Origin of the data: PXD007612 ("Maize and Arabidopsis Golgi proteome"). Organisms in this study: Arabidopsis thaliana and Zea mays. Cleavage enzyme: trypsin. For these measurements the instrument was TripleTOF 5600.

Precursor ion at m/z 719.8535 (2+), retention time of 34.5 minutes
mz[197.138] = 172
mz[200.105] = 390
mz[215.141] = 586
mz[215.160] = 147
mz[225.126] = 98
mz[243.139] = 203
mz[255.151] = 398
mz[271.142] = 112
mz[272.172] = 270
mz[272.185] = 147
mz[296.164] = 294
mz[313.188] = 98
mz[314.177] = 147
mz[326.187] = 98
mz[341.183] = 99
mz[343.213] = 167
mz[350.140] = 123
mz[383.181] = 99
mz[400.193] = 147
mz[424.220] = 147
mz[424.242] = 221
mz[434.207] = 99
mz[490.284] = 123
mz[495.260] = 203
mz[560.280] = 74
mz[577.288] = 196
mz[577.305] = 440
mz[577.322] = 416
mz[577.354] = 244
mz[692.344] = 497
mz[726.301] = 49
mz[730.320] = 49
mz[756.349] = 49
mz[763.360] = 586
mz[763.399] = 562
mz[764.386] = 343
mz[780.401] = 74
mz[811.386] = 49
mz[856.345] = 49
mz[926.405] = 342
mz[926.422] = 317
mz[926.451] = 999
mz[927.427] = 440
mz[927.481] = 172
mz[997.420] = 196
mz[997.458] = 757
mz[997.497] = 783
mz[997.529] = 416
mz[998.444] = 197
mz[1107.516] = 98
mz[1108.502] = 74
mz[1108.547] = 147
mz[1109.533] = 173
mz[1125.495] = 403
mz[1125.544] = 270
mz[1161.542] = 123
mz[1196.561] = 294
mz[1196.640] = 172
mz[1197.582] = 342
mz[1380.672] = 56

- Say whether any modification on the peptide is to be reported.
  No, nothing to report.

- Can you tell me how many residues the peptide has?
  It contains 13 residues.

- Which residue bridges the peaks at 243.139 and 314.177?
  The residue mass of alanine (A) is 71.037, which matches the gap of 71.038.

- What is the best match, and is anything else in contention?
  EIAQAYADSFAPR (near certain, 99%)

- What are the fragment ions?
    200.105 internal AQ
  215.141 a2
  225.126 b2-H2O
  243.139 b2
  255.151 y2-NH3
  271.142 internal AQA
  272.172 y2
  296.164 b3-H2O
  313.188 internal IAQ
  314.177 b3
  326.187 y3-NH3
  343.213 y3
  350.140 internal YAD
  424.220 b4-H2O
  434.207 internal AQAY
  490.284 y4
  495.260 b5-H2O
  560.280 y5-NH3
  577.305 y5
  692.344 y6
  730.320 b7-NH3
  763.360 y7
  926.451 y8
  997.458 y9
  1107.516 y10-H2O
  1108.502 y10-NH3
  1125.544 y10
  1196.561 y11
  1197.582 y11 iso1

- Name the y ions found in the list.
  y2, y3, y4, y5, y6, y7, y8, y9, y10 and y11.